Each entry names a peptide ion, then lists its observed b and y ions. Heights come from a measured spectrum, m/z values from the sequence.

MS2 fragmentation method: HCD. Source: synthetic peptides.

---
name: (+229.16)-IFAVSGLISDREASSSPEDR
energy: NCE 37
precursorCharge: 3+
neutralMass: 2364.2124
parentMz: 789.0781
mz: [175.119, 290.146, 343.254, 490.323, 516.241, 561.360, 567.263, 603.273, 660.428, 690.305, 694.909, 747.460, 759.430, 777.337, 804.482, 848.374, 853.403, 902.937, 917.566, 925.497, 938.456, 977.417, 1011.990, 1030.650, 1038.544, 1096.058, 1232.709]
intensity: [100, 61, 50, 22, 17, 33, 67, 6, 22, 6, 6, 11, 6, 11, 33, 17, 11, 11, 22, 17, 11, 11, 39, 6, 11, 28, 6]
assignment: ["y1", "y2", "b1", "b2", "y4", "b3", "y10^2", "y5", "b4", "y6", "b11^2", "b5", "b12^2", "y7", "b6", "y8", "y16^2", "y17^2", "b7", "b16^2", "y18^2", "y9", "y19^2", "b8", "b18^2", "b19^2", "b10"]

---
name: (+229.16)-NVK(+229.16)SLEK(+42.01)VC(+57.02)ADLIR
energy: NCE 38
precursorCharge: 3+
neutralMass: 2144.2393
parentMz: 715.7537
mz: [175.119, 288.203, 344.213, 400.773, 401.287, 443.282, 444.289, 500.831, 516.314, 565.353, 587.351, 650.405, 699.940, 747.382, 779.955, 800.539, 815.474, 846.450, 851.990, 872.987, 887.571, 901.524, 929.529, 986.071, 1016.556, 1129.698, 1145.598, 1258.682, 1299.804, 1345.714]
intensity: [66, 7, 27, 20, 100, 15, 26, 23, 7, 43, 9, 62, 41, 25, 10, 2, 5, 16, 7, 63, 2, 7, 7, 9, 15, 4, 11, 3, 1, 8]
assignment: ["y1", "y2", "b1", "b3^2", "y3", "b2", "b4^2", "b5^2", "y4", "b6^2", "y5", "b7^2", "b8^2", "y6", "b9^2", "b3", "b10^2", "y7", "y12^2", "b11^2", "b4", "y13^2", "b12^2", "b13^2", "y8", "b6", "y9", "y10", "b7", "y11"]

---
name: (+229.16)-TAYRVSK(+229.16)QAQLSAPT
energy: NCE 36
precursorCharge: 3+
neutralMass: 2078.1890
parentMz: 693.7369
mz: [217.118, 288.155, 331.218, 361.213, 402.255, 565.318, 632.893, 696.922, 732.440, 796.470, 853.012, 896.528, 932.046]
intensity: [100, 6, 2, 2, 2, 1, 1, 3, 4, 15, 9, 19, 7]
assignment: ["y2", "y3", "b1", "b4^2", "b2", "b3", "b7^2", "b8^2", "b9^2", "b10^2", "b11^2", "b12^2", "b13^2"]

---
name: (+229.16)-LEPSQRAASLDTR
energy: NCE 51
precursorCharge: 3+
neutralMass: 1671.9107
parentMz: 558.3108
mz: [175.119, 276.167, 343.254, 391.194, 470.774, 472.297, 569.350, 591.310, 656.382, 662.347, 733.384, 784.440, 1169.648]
intensity: [40, 100, 25, 2, 2, 41, 3, 2, 5, 3, 3, 4, 1]
assignment: ["y1", "y2", "b1", "y3", "b6^2", "b2", "b3", "y5", "b4", "y6", "y7", "b5", "b9"]

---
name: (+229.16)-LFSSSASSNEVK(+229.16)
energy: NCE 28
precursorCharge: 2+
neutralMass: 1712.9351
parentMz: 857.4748
mz: [343.254, 376.276, 475.344, 490.323, 577.355, 664.387, 751.419, 805.462, 822.456, 892.494, 1224.627, 1239.605, 1338.674, 1371.695]
intensity: [100, 100, 40, 40, 20, 20, 20, 20, 20, 40, 20, 20, 20, 40]
assignment: ["b1", "y1", "y2", "b2", "b3", "b4", "b5", "y5", "b6", "y6", "y10", "b10", "b11", "y11"]

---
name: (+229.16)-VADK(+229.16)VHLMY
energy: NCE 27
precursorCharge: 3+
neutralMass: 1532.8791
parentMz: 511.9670
mz: [182.081, 313.122, 426.206, 436.784, 486.318, 510.299, 515.303, 554.848, 563.265, 611.390, 676.910]
intensity: [4, 12, 2, 7, 56, 1, 4, 100, 3, 37, 3]
assignment: ["y1", "y2", "y3", "b4^2", "b5^2", "y6^2", "b3", "b6^2", "y4", "b7^2", "b8^2"]

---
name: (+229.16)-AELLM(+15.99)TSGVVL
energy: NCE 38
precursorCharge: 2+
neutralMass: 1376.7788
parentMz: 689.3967
mz: [132.102, 231.170, 301.207, 430.250, 543.334, 656.418, 803.453, 904.501, 991.533, 1048.555, 1147.623]
intensity: [4, 26, 4, 20, 47, 100, 30, 7, 6, 29, 6]
assignment: ["y1", "y2", "b1", "b2", "b3", "b4", "b5", "b6", "b7", "b8", "b9"]

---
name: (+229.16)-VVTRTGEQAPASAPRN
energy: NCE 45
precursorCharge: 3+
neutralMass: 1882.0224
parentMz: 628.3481
mz: [133.061, 289.162, 329.239, 343.232, 356.690, 386.215, 422.266, 428.307, 457.252, 486.787, 529.355, 544.284, 550.817, 586.335, 615.321, 634.862, 670.380, 677.845, 712.374, 713.896, 728.369, 749.415, 777.903, 783.411, 911.469, 972.568, 1040.512, 1097.533, 1100.626, 1171.663, 1198.581]
intensity: [4, 7, 63, 12, 9, 50, 3, 50, 21, 41, 24, 34, 53, 46, 38, 25, 34, 3, 100, 26, 4, 4, 8, 33, 17, 7, 4, 12, 4, 3, 12]
assignment: ["y1", "y2", "b1", "b4^2", "y7^2", "y3", "b6^2", "b2", "y4", "b7^2", "b3", "y5", "b8^2", "b9^2", "y6", "b10^2", "b11^2", "y13^2", "y7", "b12^2", "y14^2", "b13^2", "y15^2", "y8", "y9", "b7", "y10", "y11", "b8", "b9", "y12"]

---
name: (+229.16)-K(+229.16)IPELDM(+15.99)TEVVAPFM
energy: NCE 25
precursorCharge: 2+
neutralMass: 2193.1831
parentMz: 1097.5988
mz: [297.127, 394.180, 465.217, 564.285, 587.428, 651.381, 700.512, 701.904, 766.426, 815.960, 865.494, 901.013, 949.539, 1023.073, 1039.692, 1154.719, 1729.981]
intensity: [6, 50, 24, 2, 2, 2, 8, 3, 28, 49, 74, 100, 1, 4, 2, 3, 1]
assignment: ["y2", "y3", "y4", "y5", "b1", "b7^2", "b2", "b8^2", "b9^2", "b10^2", "b11^2", "b12^2", "b13^2", "b14^2", "b5", "b6", "b11"]

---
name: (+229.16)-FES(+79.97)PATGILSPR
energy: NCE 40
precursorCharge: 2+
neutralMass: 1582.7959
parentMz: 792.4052
mz: [175.119, 272.172, 359.204, 377.239, 472.288, 506.281, 585.372, 642.393, 814.478, 911.531]
intensity: [46, 53, 21, 72, 15, 66, 6, 21, 5, 100]
assignment: ["y1", "y2", "y3", "b1", "y4", "b2", "y5", "y6", "y8", "y9"]

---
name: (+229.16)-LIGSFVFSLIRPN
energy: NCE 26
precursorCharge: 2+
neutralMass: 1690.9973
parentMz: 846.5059
mz: [133.061, 230.114, 343.254, 386.215, 456.338, 499.299, 513.360, 600.392, 612.383, 699.415, 731.953, 747.460, 780.479, 945.552, 993.597, 1080.629, 1092.620, 1179.652, 1193.713, 1236.674, 1306.797, 1349.758]
intensity: [2, 16, 57, 10, 41, 7, 11, 7, 4, 5, 100, 12, 10, 8, 6, 3, 9, 5, 5, 22, 7, 19]
assignment: ["y1", "y2", "b1", "y3", "b2", "y4", "b3", "b4", "y5", "y6", "b11^2", "b5", "b12^2", "y8", "b7", "b8", "y9", "y10", "b9", "y11", "b10", "y12"]